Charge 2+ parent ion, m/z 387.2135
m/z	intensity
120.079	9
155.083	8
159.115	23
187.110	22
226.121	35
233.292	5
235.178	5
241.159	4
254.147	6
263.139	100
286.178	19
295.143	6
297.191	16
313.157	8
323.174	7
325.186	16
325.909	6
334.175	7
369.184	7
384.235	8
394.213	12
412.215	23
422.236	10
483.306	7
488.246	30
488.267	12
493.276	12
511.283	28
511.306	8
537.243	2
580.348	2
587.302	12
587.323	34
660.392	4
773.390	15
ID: SVVPGAPF (confidence 85%)
Modifications: none
Calculated mass: 772.4119 Da
From protein: Glycoside hydrolase family 28 protein (YA0595_12980, A0AAW4DZP6)
Protein positions: 525-532
Organism: Pseudomonas syringae
Neutral mass: 772.412 Da
Order taken from the database: S1-V2, P4-G5, P7-F8
Fragment ions: 263.139 -> y2+; 226.121 -> internal PGA; 587.323 -> y6+; 488.246 -> y5+; 511.283 -> b6+; 159.115 -> a2+; 187.110 -> b2+; 286.178 -> b3+; 325.186 -> internal VPGA; 493.276 -> b6-H2O+; 422.236 -> b5-H2O+; 120.079 -> Imm-F; 155.083 -> internal PG; 323.174 -> internal PGAP; 334.175 -> y3+

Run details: Derived from Pseudomonas syringae. Secretome of Pseudomonas syringae pv. actinidiae biovar 3 was compared after 24 h in hrp-inducing minimal medium with or without kiwifruit or tomato leaf extract. The study asks how plant signals and temperature affect type III secretion and protein secretion. The peptides result from digestion with trypsin. Acquired on TripleTOF 5600.